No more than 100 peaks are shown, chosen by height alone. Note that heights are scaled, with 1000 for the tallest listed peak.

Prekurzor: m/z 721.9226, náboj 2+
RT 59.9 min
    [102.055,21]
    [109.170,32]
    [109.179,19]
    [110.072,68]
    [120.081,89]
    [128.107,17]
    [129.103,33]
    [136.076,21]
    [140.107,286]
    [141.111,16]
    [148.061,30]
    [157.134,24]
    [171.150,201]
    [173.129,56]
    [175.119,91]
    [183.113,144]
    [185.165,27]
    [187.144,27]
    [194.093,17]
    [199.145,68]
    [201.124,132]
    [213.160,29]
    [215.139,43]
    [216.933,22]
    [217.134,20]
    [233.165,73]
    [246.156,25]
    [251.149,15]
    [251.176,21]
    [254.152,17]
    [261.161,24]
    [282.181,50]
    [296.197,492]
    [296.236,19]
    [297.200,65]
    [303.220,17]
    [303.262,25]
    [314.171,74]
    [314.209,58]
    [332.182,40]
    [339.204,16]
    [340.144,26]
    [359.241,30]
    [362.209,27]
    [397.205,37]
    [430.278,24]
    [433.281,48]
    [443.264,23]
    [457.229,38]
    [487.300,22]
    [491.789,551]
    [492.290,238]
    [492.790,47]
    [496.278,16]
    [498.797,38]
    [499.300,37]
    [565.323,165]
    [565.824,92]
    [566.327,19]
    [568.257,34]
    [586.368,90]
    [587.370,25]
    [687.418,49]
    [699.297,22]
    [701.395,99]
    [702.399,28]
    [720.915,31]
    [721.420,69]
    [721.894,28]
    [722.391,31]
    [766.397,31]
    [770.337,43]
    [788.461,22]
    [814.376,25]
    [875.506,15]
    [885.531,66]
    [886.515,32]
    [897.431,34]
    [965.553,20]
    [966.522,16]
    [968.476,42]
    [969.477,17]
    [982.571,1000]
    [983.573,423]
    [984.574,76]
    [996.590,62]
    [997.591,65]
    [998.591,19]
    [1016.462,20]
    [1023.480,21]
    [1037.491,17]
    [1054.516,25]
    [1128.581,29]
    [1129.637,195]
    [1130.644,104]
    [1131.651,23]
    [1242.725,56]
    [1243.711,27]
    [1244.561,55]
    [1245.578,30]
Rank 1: VTLFPK[Propionyl]DVQLAR - 90%
Modifications: propionylation on K6
Elemental formula: C67H111N17O18
Monoisotopic mass: 1441.8293 Da
Intensity explained: 66%
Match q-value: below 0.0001
Neutral mass: 1441.831 Da
Interpreted peaks: immonium F 120.081 | a2 173.129 | y1 175.119 | b2-H2O 183.113 | internal TL-CO 187.144 | b2 201.124 | internal TL 215.139 | internal LF-CO 233.165 | y2 246.156 | internal LF 261.161 | internal PK[Propionyl] 282.181 | b3-H2O 296.197 | b3-H2O+i 297.200 | b3 314.209 | y3 359.241 | internal TLF 362.209 | y7(2+) 443.264 | y4 487.300 | y8(2+) 491.789 | y8(2+)+i 492.290 | y8(2+)+2i 492.790 | internal PK[Propionyl]DV 496.278 | y9(2+) 565.323 | y9(2+)+i 565.824 | y9(2+)+2i 566.327 | y5 586.368 | y5+i 587.370 | y6 701.395 | y6+i 702.399 | y8 982.571 | y8+i 983.573 | y8+2i 984.574 | y9 1129.637 | y9+i 1130.644 | y9+2i 1131.651 | y10 1242.725

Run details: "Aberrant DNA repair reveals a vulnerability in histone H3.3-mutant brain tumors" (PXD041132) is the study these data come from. The sample under study is from Homo sapiens. Sample details: strain: U2OS; material: cells (histone gel bands from total extract). The peptides come from proteins digested with trypsin. Run on Q Exactive HF, fragmented with HCD.